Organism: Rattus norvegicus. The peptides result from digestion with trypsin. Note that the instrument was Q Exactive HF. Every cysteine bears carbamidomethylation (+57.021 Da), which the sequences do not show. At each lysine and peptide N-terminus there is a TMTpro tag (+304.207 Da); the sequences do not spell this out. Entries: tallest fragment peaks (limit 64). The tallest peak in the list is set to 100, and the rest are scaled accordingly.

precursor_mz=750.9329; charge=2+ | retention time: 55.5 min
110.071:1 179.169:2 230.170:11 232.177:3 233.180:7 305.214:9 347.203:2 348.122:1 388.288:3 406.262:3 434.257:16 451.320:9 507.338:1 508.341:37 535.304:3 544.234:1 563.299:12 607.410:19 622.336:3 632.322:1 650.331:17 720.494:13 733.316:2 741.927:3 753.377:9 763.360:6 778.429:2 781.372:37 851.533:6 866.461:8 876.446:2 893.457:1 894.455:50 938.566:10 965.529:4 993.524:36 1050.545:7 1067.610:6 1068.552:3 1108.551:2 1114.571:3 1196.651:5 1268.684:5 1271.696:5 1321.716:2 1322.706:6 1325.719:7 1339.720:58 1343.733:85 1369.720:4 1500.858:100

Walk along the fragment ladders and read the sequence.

A neutral mass of 1499.851 Da follows from the precursor at m/z 750.9329 with charge 2+.

y ions read from the C-terminal end; the starting point is water plus a proton (19.018):
y1 451.320: +432.302 = K(+304.21)
y2 508.341: +57.021 = G
y3 607.410: +99.069 = V
y4 720.494: +113.084 = L/I
y5 851.533: +131.039 = M
y6 938.566: +87.033 = S
y7 1067.610: +129.044 = E
Last y ion to whole peptide (MH+): 433.25 = E with the terminal +304.21

From a start of one proton (1.007), the b ions read from the N-terminal end:
b1 434.257: +433.250 = E with the terminal +304.21
b2 563.299: +129.042 = E
b3 650.331: +87.032 = S
b4 781.372: +131.041 = M
b5 894.455: +113.083 = L/I
b6 993.524: +99.069 = V
b7 1050.545: +57.021 = G
Difference between MH+ less water and the last b ion: 432.30 = K(+304.21)

Record: peptide EESMLVGK, matched; mass 1499.851 Da, calculated. The ladders do not distinguish L from I.

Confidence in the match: 99%
Labelled peaks:
- tag ion, 305.214
- int. ESM, 348.122
- a1, 406.262
- b1, 434.257
- y1, 451.320
- y2, 508.341
- a2, 535.304
- b2, 563.299
- y3, 607.410
- a3, 622.336
- b3-H2O, 632.322
- b3, 650.331
- y4, 720.494
- prec-H2O^2+, 741.927
- a4, 753.377
- b4-H2O, 763.360
- b4, 781.372
- y5, 851.533
- a5, 866.461
- b5-H2O, 876.446
- b5, 894.455
- y6, 938.566
- a6, 965.529
- b6, 993.524
- b7, 1050.545
- y7, 1067.610
- prec, 1500.858